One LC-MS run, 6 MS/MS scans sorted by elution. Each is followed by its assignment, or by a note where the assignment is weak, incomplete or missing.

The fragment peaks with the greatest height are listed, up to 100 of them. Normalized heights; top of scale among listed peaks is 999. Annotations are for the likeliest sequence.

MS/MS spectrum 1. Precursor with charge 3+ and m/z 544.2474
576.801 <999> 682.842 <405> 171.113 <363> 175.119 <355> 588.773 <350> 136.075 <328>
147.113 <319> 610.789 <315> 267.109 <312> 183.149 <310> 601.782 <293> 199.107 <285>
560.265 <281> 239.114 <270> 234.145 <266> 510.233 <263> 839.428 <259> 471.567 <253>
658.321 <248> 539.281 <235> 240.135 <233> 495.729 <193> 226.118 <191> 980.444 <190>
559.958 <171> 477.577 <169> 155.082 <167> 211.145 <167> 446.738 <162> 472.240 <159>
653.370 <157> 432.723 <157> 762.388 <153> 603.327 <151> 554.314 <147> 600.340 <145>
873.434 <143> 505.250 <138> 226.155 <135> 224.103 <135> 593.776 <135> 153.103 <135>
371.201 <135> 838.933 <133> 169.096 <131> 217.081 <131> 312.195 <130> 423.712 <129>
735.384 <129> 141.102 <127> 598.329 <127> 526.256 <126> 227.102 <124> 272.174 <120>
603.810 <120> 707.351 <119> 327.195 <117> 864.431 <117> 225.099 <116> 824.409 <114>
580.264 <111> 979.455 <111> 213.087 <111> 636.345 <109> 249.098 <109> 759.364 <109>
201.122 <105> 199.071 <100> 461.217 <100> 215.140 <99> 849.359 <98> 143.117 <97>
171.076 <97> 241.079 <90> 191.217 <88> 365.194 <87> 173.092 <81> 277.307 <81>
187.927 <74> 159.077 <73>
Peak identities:
y1: 147.11
a2: 171.11
b2: 199.11
y2: 234.15
b3: 312.20
y3: 371.20
y7-H2O++: 423.71
y7++: 432.72
y13+++: 510.23
y10-H3PO4++: 560.27
y5: 598.33
y11-H3PO4++: 610.79
y6: 735.38
y7: 864.43
y8: 979.46
Candidate: TPLTS(ph)ADEHNIHSK with an M+1 precursor (likely, 80%) / TPLT(ph)SADEHNIHSK with an M+1 precursor (unlikely, 10%)
Protein match: Centrosomal protein of 170 kDa (Cep170, Q6A065)
Location: 1044-1057
Precursor neutral mass: 1629.720 Da (M+1 peak)

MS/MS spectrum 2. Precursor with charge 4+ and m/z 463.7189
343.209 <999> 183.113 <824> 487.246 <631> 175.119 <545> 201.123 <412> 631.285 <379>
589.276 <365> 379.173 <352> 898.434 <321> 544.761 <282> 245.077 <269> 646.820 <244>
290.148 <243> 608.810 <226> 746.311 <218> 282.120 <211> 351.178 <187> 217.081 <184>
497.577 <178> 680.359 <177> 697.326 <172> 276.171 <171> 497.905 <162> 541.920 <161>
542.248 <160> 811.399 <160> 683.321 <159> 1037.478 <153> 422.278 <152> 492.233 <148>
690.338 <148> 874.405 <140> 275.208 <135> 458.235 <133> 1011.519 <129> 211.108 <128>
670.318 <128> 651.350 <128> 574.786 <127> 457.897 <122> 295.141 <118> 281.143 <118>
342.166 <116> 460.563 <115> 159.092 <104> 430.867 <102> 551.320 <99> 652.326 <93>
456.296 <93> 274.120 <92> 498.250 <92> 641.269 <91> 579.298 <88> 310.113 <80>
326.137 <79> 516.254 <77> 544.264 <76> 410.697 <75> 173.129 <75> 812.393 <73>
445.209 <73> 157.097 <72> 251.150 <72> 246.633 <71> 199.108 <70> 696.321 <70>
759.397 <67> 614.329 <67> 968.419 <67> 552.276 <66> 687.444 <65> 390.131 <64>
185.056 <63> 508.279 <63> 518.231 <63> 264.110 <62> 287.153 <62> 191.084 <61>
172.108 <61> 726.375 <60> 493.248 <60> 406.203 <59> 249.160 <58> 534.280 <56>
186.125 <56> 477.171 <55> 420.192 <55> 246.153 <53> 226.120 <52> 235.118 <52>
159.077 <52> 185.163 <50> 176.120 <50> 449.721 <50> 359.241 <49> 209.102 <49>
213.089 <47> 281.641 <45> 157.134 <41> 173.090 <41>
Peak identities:
y3++: 172.11
y1: 175.12
y1 isotope: 176.12
a2: 201.12
b2-H2O: 211.11
y2: 246.15
b3-H2O: 326.14
y3: 343.21
y10+++: 406.20
y4: 458.24
y11+++: 460.56
y8++: 487.25
int N(deam)FRP: 516.25
y13+++: 541.92
y9++: 544.76
y10++: 608.81
b10-H2O++: 631.29
y6: 670.32
y11++: 690.34
b12-H2O++: 746.31
Candidate: EVDEYKN(deam)FRPDDPAR (confident, 98%)
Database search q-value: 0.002
Protein match: Dynamin-1 (Dnm1, P39053)
Location: 310-324
Precursor neutral mass: 1850.846 Da

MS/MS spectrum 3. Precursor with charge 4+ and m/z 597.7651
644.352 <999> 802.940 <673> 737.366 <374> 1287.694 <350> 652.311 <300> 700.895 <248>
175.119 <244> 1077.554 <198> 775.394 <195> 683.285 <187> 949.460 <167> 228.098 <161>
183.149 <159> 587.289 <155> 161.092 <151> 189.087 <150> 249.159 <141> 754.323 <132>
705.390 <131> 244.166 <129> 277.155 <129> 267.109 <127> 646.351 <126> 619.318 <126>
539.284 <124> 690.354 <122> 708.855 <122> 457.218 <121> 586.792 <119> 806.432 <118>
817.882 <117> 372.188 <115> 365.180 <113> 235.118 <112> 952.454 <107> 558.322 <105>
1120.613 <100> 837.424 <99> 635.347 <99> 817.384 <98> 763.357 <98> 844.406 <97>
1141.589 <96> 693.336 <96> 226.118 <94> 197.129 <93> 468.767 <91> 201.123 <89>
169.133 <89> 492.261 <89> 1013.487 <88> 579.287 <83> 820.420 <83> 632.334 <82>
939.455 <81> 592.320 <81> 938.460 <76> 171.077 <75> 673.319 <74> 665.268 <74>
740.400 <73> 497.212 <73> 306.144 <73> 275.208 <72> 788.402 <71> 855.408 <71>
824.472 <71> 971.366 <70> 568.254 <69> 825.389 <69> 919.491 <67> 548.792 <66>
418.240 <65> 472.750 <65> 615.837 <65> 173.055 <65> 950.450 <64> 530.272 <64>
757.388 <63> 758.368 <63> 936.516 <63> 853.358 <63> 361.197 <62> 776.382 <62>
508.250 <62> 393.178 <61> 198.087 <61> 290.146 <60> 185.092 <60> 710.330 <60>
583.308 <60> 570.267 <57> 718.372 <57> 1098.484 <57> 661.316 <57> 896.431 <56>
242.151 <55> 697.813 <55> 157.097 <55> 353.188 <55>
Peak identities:
y1: 175.12
b2: 235.12
y7++: 472.75
b4: 497.21
b5: 568.25
y9++: 586.79
y9++ isotope: 587.29
y10++: 652.31
b12++: 665.27
b6: 683.29
y11++: 708.86
y12++: 737.37
b7: 754.32
y13++: 817.38
y13++ isotope: 817.88
b9: 971.37
b19-NH3++: 1098.48
Candidate: HPDFADAC(cam)GLMNNNIEEQRR with an M+1 precursor (probable, 85%) / something unlisted (unlikely, 15%)
Protein match: Dynamin-1-like protein (Dnm1l, Q8K1M6)
Location: 498-517
Precursor neutral mass: 2387.031 Da (M+1 peak)

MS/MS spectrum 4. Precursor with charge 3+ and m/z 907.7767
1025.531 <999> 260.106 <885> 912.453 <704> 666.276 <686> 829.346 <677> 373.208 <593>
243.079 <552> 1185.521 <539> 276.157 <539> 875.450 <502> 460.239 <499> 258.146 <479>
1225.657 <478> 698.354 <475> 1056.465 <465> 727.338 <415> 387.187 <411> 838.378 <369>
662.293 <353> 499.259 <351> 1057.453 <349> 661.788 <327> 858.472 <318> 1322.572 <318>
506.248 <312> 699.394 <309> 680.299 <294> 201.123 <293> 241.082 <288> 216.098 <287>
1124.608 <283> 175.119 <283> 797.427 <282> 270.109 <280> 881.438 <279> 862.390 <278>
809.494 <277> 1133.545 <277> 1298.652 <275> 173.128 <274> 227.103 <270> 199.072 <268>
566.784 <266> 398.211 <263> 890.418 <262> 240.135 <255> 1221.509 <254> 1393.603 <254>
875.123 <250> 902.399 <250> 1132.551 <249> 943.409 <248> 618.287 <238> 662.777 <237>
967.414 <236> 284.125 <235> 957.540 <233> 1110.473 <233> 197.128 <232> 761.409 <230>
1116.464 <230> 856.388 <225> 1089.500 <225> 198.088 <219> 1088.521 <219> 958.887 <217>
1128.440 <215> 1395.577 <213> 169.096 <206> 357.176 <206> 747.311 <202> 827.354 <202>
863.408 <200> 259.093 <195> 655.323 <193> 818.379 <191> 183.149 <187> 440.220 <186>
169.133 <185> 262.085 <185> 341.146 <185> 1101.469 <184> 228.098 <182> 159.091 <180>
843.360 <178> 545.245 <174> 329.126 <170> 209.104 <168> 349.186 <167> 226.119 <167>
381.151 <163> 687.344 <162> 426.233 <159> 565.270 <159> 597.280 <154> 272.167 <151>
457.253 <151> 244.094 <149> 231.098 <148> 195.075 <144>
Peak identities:
imm W: 159.09
y4: 398.21
y5: 499.26
b6: 687.34
y7: 698.35
y8: 797.43
y9: 912.45
y10: 1025.53
y22++: 1089.50
y11: 1124.61
y12: 1225.66
Candidate: WRSLGSLSQGS(ph)ANATVLDVAQTGGHK with an M+1 precursor (unlikely, 25%) / WRSLGSLS(ph)QGSANATVLDVAQTGGHK with an M+1 precursor (unlikely, 20%) / WRSLGS(ph)LSQGSANATVLDVAQTGGHK with an M+1 precursor (unlikely, 20%) / WRS(ph)LGSLSQGSANATVLDVAQTGGHK with an M+1 precursor (unlikely, 20%) / something unlisted (unlikely, 15%)
Protein match: Rap guanine nucleotide exchange factor 2 (Rapgef2, Q8CHG7)
Location: 928-953
Precursor neutral mass: 2720.308 Da (M+1 peak)

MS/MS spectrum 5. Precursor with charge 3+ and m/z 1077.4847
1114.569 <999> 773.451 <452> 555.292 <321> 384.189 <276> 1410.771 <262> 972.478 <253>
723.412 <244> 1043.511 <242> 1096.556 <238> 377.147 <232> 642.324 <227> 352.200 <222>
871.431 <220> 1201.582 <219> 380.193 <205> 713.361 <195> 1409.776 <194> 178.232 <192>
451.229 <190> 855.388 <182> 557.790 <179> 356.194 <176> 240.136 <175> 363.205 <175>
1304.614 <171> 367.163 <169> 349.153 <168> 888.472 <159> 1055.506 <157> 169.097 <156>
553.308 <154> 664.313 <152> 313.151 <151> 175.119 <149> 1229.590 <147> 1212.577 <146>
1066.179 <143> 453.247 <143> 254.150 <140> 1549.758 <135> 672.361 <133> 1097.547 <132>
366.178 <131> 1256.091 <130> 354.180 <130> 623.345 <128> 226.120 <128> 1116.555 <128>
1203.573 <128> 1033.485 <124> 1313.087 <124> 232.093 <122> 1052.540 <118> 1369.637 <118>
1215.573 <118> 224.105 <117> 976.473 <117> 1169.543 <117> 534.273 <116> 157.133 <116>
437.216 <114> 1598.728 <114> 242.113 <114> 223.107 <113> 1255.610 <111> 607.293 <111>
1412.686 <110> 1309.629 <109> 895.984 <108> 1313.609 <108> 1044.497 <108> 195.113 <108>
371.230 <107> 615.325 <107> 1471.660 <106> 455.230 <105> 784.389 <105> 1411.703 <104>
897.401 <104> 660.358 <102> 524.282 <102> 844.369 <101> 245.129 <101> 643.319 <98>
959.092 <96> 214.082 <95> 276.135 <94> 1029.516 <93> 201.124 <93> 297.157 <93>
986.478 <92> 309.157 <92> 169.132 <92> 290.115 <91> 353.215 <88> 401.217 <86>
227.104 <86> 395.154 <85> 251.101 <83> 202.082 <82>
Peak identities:
b3-H2O: 214.08
b3: 232.09
y3-H2O: 371.23
b4-H2O: 377.15
b4: 395.15
y9++: 557.79
y5: 660.36
y6: 773.45
y7: 888.47
p-H3PO4+++: 1044.50
y9-H2O: 1096.56
y9-NH3: 1097.55
y9: 1114.57
y10-NH3: 1212.58
y10: 1229.59
y22-H3PO4++: 1255.61
y12-H3PO4: 1411.70
Candidate: SGSYLNSSINSAWSEHS(ph)LDPEDIRDELK with an M+1 precursor (unlikely, 15%) / SGSYLNSSINSAWS(ph)EHSLDPEDIRDELK with an M+1 precursor (unlikely, 15%) / SGSYLNS(ph)SIN(deam)SAWSEHSLDPEDIRDELK (unlikely, 15%) / SGSYLNS(ph)SINSAWSEHSLDPEDIRDELK with an M+1 precursor (unlikely, 10%) / something unlisted (possible, 45%)
Precursor neutral mass: 3229.432 Da (M+1 peak)

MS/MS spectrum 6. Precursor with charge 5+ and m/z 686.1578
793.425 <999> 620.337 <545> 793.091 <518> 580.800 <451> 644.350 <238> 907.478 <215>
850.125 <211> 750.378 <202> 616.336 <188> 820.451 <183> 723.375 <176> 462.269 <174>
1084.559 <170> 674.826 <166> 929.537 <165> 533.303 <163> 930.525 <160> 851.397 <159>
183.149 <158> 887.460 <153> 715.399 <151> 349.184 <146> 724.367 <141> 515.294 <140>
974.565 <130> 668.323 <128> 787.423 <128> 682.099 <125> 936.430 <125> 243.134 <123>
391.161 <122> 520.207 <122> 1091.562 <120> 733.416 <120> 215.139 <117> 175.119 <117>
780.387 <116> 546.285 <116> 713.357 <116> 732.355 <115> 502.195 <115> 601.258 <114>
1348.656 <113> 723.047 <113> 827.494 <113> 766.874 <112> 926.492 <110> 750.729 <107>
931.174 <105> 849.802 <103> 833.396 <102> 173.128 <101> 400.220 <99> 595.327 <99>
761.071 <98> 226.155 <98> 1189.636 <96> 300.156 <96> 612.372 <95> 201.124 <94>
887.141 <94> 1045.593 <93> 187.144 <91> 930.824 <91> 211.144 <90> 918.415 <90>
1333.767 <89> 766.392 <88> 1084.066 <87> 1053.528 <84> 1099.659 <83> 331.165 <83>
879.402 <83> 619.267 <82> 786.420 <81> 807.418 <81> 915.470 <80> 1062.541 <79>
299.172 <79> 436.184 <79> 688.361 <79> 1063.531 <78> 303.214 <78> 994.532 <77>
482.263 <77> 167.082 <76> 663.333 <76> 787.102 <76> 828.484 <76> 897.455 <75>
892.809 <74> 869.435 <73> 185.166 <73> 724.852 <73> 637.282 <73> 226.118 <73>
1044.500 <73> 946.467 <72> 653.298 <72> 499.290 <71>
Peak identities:
y5-NH3++: 300.16
y2: 303.21
y4: 515.29
b5-H2O: 520.21
y5: 616.34
b6-H2O: 619.27
b6: 637.28
y6: 715.40
y19+++: 723.05
y19+++ isotope: 723.38
b7-H2O: 732.36
b7: 750.38
y21+++: 793.09
y21+++ isotope: 793.43
y14-NH3++: 820.45
y7: 828.48
y23+++: 849.80
b8: 879.40
y24+++: 892.81
b9-H2O: 918.42
y8: 929.54
b9: 936.43
y19++: 1084.07
y19++ isotope: 1084.56
y10: 1099.66
y12: 1333.77
Candidate: ESGYTVLEGLPLSTQGHHWPHGITIVTPDRK with an M+1 precursor (possible, 60%) / ESGYTVLEGLPLSTQ(deam)GHHWPHGITIVTPDRK (unlikely, 20%) / something unlisted (unlikely, 20%)
Precursor neutral mass: 3425.753 Da (M+1 peak)

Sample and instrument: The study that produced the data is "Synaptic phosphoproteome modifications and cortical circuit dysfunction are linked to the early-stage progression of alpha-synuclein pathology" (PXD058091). Sampled organism(s): Mus musculus. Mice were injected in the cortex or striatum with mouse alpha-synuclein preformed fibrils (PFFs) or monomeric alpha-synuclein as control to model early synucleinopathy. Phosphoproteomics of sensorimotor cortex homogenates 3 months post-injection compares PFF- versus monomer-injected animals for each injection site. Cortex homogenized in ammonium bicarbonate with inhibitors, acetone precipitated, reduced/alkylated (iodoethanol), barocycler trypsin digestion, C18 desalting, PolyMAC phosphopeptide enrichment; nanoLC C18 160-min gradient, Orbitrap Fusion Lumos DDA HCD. Recorded for this sample: strain: C57; material: sensorimotor cortex homogenate; treatment: alpha-synuclein preformed fibrils; time: 3 months post-injection; extract: phosphopeptide enrichment (PolyMAC). Proteolysis was carried out with trypsin. Instrument used: Orbitrap Fusion Lumos. Fragmentation used: HCD.